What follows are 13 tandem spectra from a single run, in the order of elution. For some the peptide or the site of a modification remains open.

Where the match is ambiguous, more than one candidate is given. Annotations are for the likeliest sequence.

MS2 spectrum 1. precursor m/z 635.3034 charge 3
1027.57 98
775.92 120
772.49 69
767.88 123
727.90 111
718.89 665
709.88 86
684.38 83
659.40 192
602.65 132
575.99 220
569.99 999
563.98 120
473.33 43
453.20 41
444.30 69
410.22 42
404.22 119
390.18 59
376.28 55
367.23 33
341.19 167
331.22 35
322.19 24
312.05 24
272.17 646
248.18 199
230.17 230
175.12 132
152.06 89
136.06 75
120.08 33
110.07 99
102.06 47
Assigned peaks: 175.12 is y1; 272.17 is y2; 390.18 is y6(2+); 331.22 is b1; 444.30 is b2; 659.40 is b4; 772.49 is b5; 341.19 is y3-98; 453.20 is y8-98(2+); 1027.57 is b8-98; 684.38 is b11-98(2+); 767.88 is b12-98(2+); 602.65 is p-98(3+); 102.06 is Imm-E; 230.17 is intact tag
Peptide: [+229.1629]-TITNLEGS[+79.9663]PSRS[+79.9663]PR, 90%; alternatively [+229.1629]-TITNLEGS[+79.9663]PS[+79.9663]RSPR, 5%
Localization is not certain.
Modifications: a TMT 6/10/11-plex tag on the N-terminus, phosphorylation on S8 and phosphorylation on S12 | Explained intensity: 40% | Species: Homo sapiens

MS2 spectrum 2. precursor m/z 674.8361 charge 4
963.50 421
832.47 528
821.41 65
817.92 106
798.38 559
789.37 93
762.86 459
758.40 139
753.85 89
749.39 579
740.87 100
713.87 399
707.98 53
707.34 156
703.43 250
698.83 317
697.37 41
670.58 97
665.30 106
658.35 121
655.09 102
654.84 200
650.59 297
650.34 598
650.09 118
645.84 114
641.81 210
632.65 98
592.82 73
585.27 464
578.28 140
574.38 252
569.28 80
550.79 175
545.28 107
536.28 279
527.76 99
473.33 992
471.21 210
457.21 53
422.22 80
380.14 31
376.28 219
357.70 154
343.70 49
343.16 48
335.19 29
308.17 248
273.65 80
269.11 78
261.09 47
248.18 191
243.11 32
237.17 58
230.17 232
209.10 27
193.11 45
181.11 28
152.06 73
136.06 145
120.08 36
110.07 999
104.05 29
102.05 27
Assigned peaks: 376.28 is y1; 473.33 is y2; 237.17 is y2(2+); 574.38 is y3; 703.43 is y4; 832.47 is y5; 963.50 is y6; 550.79 is y7(2+); 650.34 is y9(2+); 707.34 is y10(2+); 821.41 is y12(2+); 665.30 is b14(3+); 343.70 is y4-17(2+); 698.83 is y10-17(2+); 670.58 is p-17(4+); 181.11 is internal AH-28; 209.10 is internal AH; 243.11 is internal NQ; 261.09 is internal ME; 269.11 is internal HM; 102.05 is Imm-E; 104.05 is Imm-M; 110.07 is Imm-H; 230.17 is intact tag
Peptide: [+229.1629]-C[+58.0055]RS[+79.9663]VELDLNQAHMEETPK[+229.1629], 90%
Species: Homo sapiens

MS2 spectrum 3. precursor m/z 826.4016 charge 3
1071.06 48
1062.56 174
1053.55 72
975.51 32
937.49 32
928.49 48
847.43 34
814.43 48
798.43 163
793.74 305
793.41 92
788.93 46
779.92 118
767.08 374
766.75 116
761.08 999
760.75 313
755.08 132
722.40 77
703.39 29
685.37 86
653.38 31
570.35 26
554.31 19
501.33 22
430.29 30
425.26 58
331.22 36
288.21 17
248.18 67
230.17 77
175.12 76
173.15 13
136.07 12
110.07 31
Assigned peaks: 175.12 is y1; 288.21 is y2; 425.26 is y3; 554.31 is y4; 653.38 is y5; 331.22 is b1; 430.29 is b2; 501.33 is b3; 722.40 is y6-98; 570.35 is b4-98; 685.37 is b5-98; 793.74 is p-98(3+); 110.07 is Imm-H; 230.17 is intact tag
Peptide: [+229.1629]-TVAS[+79.9663]DLQK[+229.1629]C[+58.0055]DS[+79.9663]VEHLR, 90%
Species: Homo sapiens

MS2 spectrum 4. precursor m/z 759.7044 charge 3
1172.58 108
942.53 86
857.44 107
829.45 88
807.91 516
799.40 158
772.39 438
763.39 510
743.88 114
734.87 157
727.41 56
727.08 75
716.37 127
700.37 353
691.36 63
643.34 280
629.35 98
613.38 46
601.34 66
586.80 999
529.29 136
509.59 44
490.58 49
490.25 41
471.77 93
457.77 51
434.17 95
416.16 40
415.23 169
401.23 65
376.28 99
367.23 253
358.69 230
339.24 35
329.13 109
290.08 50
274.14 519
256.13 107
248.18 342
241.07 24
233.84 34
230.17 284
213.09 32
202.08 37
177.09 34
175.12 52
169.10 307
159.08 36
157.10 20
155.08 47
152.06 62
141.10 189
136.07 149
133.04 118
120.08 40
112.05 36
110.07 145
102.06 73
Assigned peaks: 177.09 is y2; 274.14 is y3; 367.23 is b1; 601.34 is b3; 716.37 is b4; 358.69 is b4(2+); 829.45 is b5; 415.23 is b5(2+); 471.77 is b6(2+); 529.29 is b7(2+); 586.80 is b8(2+); 643.34 is b9(2+); 700.37 is b10(2+); 743.88 is b11(2+); 772.39 is b12(2+); 807.91 is b13(2+); 857.44 is b14(2+); 159.08 is y2-18; 256.13 is y3-18; 691.36 is b10-18(2+); 734.87 is b11-18(2+); 763.39 is b12-18(2+); 799.40 is b13-17(2+); 339.24 is a1; 141.10 is internal PA-28; 169.10 is internal PA; 202.08 is internal NS; 102.06 is Imm-E; 110.07 is Imm-H; 230.17 is intact tag
Peptide: [+229.1629]-HPHDIIDDINSGAVEC[+58.0055]PAS, 90%
Species: Homo sapiens

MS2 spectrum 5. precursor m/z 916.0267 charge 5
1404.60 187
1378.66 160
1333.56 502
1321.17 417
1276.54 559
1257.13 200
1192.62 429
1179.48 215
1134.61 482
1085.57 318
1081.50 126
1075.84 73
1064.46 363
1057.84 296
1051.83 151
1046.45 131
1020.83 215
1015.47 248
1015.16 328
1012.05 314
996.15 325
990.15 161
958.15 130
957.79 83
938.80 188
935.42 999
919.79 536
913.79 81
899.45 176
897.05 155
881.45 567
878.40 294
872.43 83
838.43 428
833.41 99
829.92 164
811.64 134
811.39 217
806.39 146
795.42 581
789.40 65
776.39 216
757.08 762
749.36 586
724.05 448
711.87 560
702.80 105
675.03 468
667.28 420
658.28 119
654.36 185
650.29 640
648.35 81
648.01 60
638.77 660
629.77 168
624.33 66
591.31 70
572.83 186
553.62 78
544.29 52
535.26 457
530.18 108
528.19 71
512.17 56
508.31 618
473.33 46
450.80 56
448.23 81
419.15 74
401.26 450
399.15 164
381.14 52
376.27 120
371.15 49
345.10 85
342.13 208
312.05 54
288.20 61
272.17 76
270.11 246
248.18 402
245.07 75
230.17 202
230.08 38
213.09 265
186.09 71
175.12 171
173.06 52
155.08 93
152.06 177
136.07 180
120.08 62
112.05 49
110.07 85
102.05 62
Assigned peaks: 175.12 is y1; 288.20 is y2; 401.26 is b3(2+); 450.80 is b4(2+); 508.31 is b5(2+); 572.83 is b6(2+); 654.36 is b7(2+); 711.87 is b8(2+); 776.39 is b9(2+); 833.41 is b10(2+); 1012.05 is b11(2+); 675.03 is b11(3+); 1085.57 is b12(2+); 724.05 is b12(3+); 757.08 is b13(3+); 1192.62 is b14(2+); 795.42 is b14(3+); 838.43 is b15(3+); 881.45 is b16(3+); 919.79 is b17(3+); 938.80 is b18(3+); 957.79 is b19(3+); 996.15 is b20(3+); 1015.16 is b21(3+); 1057.84 is b22(3+); 1081.50 is b23(3+); 230.08 is internal DGG; 270.11 is internal GPD; 342.13 is internal PDE; 345.10 is internal DGGD; 399.15 is internal GPDE; 528.19 is internal PDEGE; 102.05 is Imm-E; 120.08 is Imm-F; 230.17 is intact tag
Peptide: [+229.1629]-K[+229.1629]VDVDEYDENK[+229.1629]FVDEEDGGDGQAGPDEGEVDSC[+58.0055]LR, 90%
Species: Homo sapiens

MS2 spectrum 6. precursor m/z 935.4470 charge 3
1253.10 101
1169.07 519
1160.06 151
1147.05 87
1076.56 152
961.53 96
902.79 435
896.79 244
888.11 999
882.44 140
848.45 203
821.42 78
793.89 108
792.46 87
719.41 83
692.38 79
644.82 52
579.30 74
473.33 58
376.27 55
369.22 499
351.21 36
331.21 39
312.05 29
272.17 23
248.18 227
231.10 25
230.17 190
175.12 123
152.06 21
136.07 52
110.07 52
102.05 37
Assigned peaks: 175.12 is y1; 272.17 is y2; 369.22 is y3; 331.21 is b1; 719.41 is b5; 848.45 is b6; 961.53 is b7; 1076.56 is b8; 351.21 is y3-18; 902.79 is p-98(3+); 102.05 is Imm-E; 230.17 is intact tag
Peptide: [+229.1629]-TSSTLEIDTEELTSTSSRTS[+79.9663]PPR, 55%; alternatively [+229.1629]-TSSTLEIDT[+79.9663]EELTSTSSRTSPPR, 5%; alternatively [+229.1629]-TSSTLEIDTEELTSTSS[+79.9663]RTSPPR, 5%; alternatively [+229.1629]-TSSTLEIDTEELTSTS[+79.9663]SRTSPPR, 5%
Localization is not certain.

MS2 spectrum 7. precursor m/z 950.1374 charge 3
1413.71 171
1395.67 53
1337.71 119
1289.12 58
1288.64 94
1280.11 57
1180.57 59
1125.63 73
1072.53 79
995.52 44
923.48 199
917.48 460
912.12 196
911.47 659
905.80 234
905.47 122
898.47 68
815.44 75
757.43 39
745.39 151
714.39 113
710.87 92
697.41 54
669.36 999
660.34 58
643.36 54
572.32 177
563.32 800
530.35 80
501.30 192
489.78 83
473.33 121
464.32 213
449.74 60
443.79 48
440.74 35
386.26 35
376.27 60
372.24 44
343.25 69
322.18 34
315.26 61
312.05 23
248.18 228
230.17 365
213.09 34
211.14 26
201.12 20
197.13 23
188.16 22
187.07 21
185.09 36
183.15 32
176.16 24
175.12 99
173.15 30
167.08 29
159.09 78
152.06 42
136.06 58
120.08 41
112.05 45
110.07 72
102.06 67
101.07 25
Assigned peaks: 175.12 is y1; 489.78 is y7(2+); 1125.63 is y8; 563.32 is y8(2+); 1337.71 is y10; 669.36 is y10(2+); 343.25 is b1; 572.32 is b4; 643.36 is b5; 714.39 is b6; 815.44 is b7; 710.87 is y11-98(2+); 898.47 is b8-18; 1413.71 is b13-98; 315.26 is a1; 917.48 is p-98(3+); 185.09 is internal PD-28; 187.07 is internal DA; 201.12 is internal TV; 213.09 is internal PD; 101.07 is Imm-Q; 120.08 is Imm-F; 230.17 is intact tag
Peptide: [+229.1629]-IGGDAATTVNNST[+79.9663]PDFGFGGQK[+229.1629]R, 70%; alternatively [+229.1629]-IGGDAATT[+79.9663]VNNSTPDFGFGGQK[+229.1629]R, 15%
Localization is not certain.
Species: Homo sapiens

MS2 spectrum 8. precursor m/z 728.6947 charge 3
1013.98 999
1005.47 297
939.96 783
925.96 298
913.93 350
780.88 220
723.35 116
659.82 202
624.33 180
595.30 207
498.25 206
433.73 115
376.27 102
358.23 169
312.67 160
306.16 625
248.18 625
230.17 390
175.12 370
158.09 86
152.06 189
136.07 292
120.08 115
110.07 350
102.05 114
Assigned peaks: 175.12 is y1; 306.16 is y2; 595.30 is y9(2+); 659.82 is y10(2+); 780.88 is y12(2+); 913.93 is y14(2+); 358.23 is b1; 624.33 is b3; 312.67 is b3(2+); 433.73 is b5(2+); 498.25 is b6(2+); 939.96 is b13(2+); 158.09 is y1-17; 102.05 is Imm-E; 110.07 is Imm-H; 230.17 is intact tag
Peptide: [+229.1629]-QHEIEELNRELEEMR, 90%
Modifications: a TMT 6/10/11-plex tag on the N-terminus | Explained intensity: 60% | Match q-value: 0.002 | Species: Homo sapiens

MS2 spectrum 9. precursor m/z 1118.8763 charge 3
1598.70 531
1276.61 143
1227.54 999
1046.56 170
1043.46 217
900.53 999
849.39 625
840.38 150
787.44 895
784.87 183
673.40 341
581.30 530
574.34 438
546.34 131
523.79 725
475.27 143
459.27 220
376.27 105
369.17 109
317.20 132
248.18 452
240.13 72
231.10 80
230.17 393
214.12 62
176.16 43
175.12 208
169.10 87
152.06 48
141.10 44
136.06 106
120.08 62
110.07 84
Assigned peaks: 175.12 is y1; 459.27 is y6(2+); 523.79 is y7(2+); 581.30 is y8(2+); 784.87 is y11(2+); 849.39 is y12(2+); 317.20 is b1; 475.27 is b3; 574.34 is b4; 673.40 is b5; 787.44 is b6; 900.53 is b7; 840.38 is y12-18(2+); 546.34 is a4; 141.10 is internal PA-28; 169.10 is internal PA; 214.12 is internal VN; 240.13 is internal PAA; 369.17 is internal PAAE; 230.17 is intact tag
Peptide: [+229.1629]-STGVVNIPAAEC[+58.0055]LDEYEDDEAGQK[+229.1629]ER, 90%
Species: Homo sapiens

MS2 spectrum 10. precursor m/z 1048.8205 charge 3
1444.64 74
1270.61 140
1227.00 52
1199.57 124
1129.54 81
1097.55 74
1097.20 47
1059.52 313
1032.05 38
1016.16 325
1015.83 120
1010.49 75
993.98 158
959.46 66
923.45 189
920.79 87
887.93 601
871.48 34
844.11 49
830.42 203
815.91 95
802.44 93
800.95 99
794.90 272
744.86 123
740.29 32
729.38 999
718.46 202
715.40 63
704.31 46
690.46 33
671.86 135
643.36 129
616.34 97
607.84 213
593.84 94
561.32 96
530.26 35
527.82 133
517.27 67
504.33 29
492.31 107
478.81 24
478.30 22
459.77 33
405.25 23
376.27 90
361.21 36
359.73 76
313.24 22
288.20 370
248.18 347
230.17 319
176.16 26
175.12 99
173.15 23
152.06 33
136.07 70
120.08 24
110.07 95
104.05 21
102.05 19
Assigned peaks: 175.12 is y1; 288.20 is y2; 517.27 is y4; 616.34 is y5; 715.40 is y6; 802.44 is y7; 361.21 is b1; 718.46 is b2; 359.73 is b2(2+); 492.31 is b5(2+); 527.82 is b6(2+); 959.46 is b15(2+); 104.05 is Imm-M; 230.17 is intact tag
Peptide: [+229.1629]-MK[+229.1629]PPAAC[+58.0055]AGDMADAAS[+79.9663]PC[+58.0055]SVVNDLR, 90%
Species: Homo sapiens

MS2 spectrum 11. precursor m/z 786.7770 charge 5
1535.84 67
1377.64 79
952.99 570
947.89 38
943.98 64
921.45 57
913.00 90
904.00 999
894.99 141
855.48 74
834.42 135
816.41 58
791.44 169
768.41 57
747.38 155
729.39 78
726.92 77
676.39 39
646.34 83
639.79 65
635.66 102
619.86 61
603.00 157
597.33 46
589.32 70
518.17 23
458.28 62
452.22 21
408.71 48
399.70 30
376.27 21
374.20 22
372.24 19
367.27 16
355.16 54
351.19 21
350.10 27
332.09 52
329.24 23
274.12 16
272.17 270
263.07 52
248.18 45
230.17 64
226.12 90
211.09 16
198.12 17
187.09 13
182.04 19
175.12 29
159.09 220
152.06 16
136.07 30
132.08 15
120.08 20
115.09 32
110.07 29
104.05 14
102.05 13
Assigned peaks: 175.12 is y1; 272.17 is y2; 952.99 is y14(2+); 635.66 is y14(3+); 329.24 is b1; 458.28 is b2; 589.32 is b3; 646.34 is b4; 747.38 is b5; 834.42 is b6; 921.45 is b7; 1377.64 is b11; 619.86 is y9-98(2+); 676.39 is y10-98(2+); 726.92 is y11-98(2+); 791.44 is y12-98(2+); 855.48 is y13-98(2+); 904.00 is y14-98(2+); 943.98 is y14-18(2+); 816.41 is b6-18; 198.12 is internal PQ-28; 226.12 is internal PQ; 263.07 is internal DM[+15.9949]; 274.12 is internal SW; 332.09 is internal DM[+15.9949]S-18; 350.10 is internal DM[+15.9949]S; 355.16 is internal PQE; 102.05 is Imm-E; 104.05 is Imm-M; 159.09 is Imm-W; 230.17 is intact tag
Peptide: [+229.1629]-VEMGTSSQNDVDM[+15.9949]SWIPQETLNQINK[+229.1629]AS[+79.9663]PR, 99%
Modifications: a TMT 6/10/11-plex tag on the N-terminus, oxidation on M13, a TMT 6/10/11-plex tag on K26 and phosphorylation on S28 | Explained intensity: 76% | Species: Homo sapiens

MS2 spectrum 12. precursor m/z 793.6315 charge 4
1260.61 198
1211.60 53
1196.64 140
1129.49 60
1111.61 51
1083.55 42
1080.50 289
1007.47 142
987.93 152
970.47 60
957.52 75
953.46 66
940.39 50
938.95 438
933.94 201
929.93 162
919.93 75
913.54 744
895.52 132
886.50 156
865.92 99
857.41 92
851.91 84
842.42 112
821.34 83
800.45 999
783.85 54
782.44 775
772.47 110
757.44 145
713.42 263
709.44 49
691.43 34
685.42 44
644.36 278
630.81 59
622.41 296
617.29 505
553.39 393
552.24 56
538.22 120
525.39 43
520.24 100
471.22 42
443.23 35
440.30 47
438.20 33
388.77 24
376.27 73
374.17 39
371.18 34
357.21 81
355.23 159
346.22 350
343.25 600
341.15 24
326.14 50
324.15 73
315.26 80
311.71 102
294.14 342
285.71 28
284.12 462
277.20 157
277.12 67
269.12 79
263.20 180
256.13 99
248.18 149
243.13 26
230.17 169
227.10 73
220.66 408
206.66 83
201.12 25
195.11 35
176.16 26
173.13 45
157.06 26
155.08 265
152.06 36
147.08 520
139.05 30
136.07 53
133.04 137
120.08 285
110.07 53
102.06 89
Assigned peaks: 147.08 is y1; 294.14 is y2; 520.24 is y4; 617.29 is y5; 940.39 is y7; 987.93 is y17(2+); 1129.49 is y20(2+); 343.25 is b1; 440.30 is b2; 553.39 is b3; 277.12 is y2-17; 842.42 is y7-98; 970.47 is y8-98; 1083.55 is y9-98; 1211.60 is y10-98; 938.95 is y17-98(2+); 1080.50 is y20-98(2+); 315.26 is a1; 525.39 is a3; 269.12 is internal PGN; 284.12 is internal PGE; 324.15 is internal PPE; 326.14 is internal PGNG; 341.15 is internal PDQ; 374.17 is internal PEF; 438.20 is internal PGEPG; 471.22 is internal PPEF; 538.22 is internal PGNGPD; 552.24 is internal PGEPGN; 102.06 is Imm-E; 120.08 is Imm-F; 230.17 is intact tag
Peptide: [+229.1629]-LPLC[+58.0055]SLPGEPGNGPDQQLQRS[+79.9663]PPEFQ, 90%
Species: Homo sapiens

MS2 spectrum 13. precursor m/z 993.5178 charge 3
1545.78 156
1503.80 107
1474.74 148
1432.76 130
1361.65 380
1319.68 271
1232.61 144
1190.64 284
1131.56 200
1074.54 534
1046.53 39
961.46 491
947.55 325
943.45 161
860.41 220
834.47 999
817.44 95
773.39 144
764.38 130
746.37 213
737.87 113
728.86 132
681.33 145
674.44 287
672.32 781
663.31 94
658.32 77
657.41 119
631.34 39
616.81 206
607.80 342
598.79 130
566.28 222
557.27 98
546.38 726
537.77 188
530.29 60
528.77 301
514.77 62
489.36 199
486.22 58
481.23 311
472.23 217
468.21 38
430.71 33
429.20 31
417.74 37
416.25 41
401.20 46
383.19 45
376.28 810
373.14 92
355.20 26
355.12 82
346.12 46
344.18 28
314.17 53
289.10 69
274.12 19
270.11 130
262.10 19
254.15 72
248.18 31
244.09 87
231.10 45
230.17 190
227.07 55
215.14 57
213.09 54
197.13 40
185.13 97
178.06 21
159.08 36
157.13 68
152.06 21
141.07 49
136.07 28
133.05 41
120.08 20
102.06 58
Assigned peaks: 376.28 is y1; 489.36 is y2; 546.38 is y3; 674.44 is y4; 416.25 is b1; 530.29 is b2; 631.34 is b3; 746.37 is b4; 860.41 is b5; 961.46 is b6; 1074.54 is b7; 1131.56 is b8; 1232.61 is b9; 1361.65 is b10; 1474.74 is b11; 1545.78 is b12; 657.41 is y4-17; 943.45 is b6-18; 314.17 is internal EIA; 344.18 is internal TEI; 355.12 is internal EDQ-18; 373.14 is internal EDQ; 429.20 is internal AIED; 486.22 is internal IEDQ; 102.06 is Imm-E; 230.17 is intact tag
Peptide: [+229.1629]-WNTDNTLGTEIAIEDQIC[+58.0055]QGLK[+229.1629], 90%
Species: Homo sapiens

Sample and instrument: Sample from Homo sapiens. H1155 cells treated 3 h with 1 µM drug or DMSO; TMT 6-plex labelling, basic pH reversed-phase fractionation into 12 fractions, IMAC phosphopeptide enrichment; nano C18 LC, 120 min gradient, Q Exactive Plus data-dependent MS/MS. The sample: strain: NCI-H1155; material: cells; health: lung cancer cell line; dose: 1 µM; time: 3 h; extract: IMAC phosphopeptide enrichment; tmt channels: DMSO vehicle, foretinib, cabozantinib (duplicates each). Protease: trypsin.